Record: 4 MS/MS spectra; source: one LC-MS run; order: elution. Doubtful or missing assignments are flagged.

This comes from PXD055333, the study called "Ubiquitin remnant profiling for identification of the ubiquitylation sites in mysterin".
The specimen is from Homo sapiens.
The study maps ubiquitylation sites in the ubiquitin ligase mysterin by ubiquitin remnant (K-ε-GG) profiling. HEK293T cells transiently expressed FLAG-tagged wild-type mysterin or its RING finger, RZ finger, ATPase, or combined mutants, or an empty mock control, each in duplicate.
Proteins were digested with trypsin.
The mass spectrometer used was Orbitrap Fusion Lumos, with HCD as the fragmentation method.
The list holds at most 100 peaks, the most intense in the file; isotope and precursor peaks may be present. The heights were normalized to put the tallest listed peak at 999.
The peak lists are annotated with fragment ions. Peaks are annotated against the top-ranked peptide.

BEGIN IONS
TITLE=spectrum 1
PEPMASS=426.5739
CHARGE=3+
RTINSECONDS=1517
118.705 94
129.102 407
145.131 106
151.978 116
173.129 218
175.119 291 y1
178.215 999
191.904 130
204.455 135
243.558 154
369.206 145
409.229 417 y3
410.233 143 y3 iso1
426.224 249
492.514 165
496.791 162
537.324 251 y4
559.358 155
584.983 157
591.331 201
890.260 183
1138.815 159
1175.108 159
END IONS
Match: KK(+114.04)SPGEKPHR [medium, 65%]; or KKSPGEK(+114.04)PHR [very low, 10%]; or K(+114.04)KSPGEKPHR [very low, 5%]
Positional isomers that this scan does not fully resolve.

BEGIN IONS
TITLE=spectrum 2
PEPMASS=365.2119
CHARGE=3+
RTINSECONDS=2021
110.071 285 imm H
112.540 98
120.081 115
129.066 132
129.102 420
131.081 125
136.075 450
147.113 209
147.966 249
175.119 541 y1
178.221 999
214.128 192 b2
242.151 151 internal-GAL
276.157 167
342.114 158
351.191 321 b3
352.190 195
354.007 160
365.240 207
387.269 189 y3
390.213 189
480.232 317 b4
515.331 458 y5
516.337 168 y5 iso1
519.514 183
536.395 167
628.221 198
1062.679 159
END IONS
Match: GRHEVGALVR [fairly high, 90%]
Monoisotopic mass: 1092.6152 Da

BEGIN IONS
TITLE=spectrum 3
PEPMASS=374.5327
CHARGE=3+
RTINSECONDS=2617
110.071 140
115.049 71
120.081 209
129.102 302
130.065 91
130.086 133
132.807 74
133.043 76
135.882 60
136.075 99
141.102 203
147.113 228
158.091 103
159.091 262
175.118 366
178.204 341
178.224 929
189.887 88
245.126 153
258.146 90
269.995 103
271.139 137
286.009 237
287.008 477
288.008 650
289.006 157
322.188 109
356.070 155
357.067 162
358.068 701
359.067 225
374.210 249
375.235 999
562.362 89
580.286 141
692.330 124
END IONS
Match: unknown

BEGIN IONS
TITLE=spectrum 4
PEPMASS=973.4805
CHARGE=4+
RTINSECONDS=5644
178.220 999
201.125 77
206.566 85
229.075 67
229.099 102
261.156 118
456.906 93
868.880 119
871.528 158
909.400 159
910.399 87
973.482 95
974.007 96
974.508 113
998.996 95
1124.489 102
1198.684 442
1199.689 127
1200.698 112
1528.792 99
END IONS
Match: no peptide assigned